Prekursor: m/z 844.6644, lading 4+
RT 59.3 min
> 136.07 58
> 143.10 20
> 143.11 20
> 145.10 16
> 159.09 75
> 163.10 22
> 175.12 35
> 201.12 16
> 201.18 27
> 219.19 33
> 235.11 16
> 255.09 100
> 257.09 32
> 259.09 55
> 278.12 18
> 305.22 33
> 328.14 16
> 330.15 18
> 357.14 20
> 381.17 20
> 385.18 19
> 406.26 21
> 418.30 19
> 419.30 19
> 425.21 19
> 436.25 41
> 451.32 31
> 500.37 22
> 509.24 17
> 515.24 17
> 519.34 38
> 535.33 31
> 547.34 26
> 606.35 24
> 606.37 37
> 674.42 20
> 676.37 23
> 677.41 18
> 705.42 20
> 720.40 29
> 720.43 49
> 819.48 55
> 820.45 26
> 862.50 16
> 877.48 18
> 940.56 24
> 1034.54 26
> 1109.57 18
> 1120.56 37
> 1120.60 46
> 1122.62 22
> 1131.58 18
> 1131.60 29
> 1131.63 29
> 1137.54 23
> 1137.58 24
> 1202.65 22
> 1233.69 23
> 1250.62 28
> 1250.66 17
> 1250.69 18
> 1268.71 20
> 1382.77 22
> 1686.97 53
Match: [iTRAQ8plex]-MVAVDSDDLWYAYNLIAPGDSVMAVTVR
Confidence in the match: probable
Runners-up: none close
Modified residues: an iTRAQ 8-plex tag on the N-terminus
Chemical formula: C144[13C]7H235N36[15N]O46S2
Calculated mass: 3374.6834 Da
Mass error: -16.2 ppm
Explained intensity: 26%
Precursor neutral mass: 3374.628 Da
Order not shown by the fragments: S6-D8, W10-A17, G19-D20, S21-V22, M23-V27
Peak labels: 136.07 -> imm Y, 159.09 -> imm W, 175.12 -> y1, 357.14 -> PGDS internal, 436.25 -> b1, 535.33 -> b2, 606.35 -> b3, 676.37 -> y6, 705.42 -> b4, 820.45 -> b5, 862.50 -> y8, 1034.54 -> y10, 1131.58 -> y11, 1137.54 -> b8, 1250.62 -> b9

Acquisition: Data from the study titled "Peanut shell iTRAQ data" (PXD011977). The sample material stems from Arachis hypogaea. Recorded for this sample: run type: fraction series; material: shell; extract: high-pH reversed-phase peptide fraction; itraq channels: mixed treatment conditions. Proteins were proteolysed with trypsin. Instrument | TripleTOF 5600.